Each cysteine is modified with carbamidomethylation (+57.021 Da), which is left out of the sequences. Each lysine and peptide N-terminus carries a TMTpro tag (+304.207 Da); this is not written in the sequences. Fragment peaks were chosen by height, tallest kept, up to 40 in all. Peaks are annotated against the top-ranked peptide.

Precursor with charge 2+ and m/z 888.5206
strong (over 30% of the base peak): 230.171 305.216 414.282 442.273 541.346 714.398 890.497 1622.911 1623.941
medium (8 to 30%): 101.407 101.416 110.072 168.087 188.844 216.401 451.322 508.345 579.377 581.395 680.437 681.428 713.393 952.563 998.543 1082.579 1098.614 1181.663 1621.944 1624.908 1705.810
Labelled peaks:
- 451.322: y1
- 508.345: y2
- 579.377: y3
- 680.437: y4
- 442.273: b1
- 541.346: b2
- 713.393: b4
- 414.282: a1
- 110.072: imm. H
- 305.216: whole tag
First choice: HVGDLGNVTAGK (near certain)
Modifications: only the fixed ones; Mass error: +4.5 ppm; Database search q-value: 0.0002; Source protein: Superoxide dismutase [Cu-Zn] (Sod1, P08228); Residues: 81-92; Taxon: Mus musculus; Observed mass: 1775.027 Da; Order taken from the database: G3-D4, L5-V8

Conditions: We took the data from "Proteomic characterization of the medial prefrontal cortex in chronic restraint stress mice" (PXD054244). Species: Mus musculus. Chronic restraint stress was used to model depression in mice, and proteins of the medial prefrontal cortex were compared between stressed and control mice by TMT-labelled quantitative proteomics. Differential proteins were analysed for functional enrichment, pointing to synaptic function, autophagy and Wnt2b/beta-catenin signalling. Conditions of this sample: material: medial prefrontal cortex. Proteolysis: trypsin. Mass spectrometer: Orbitrap Fusion Lumos.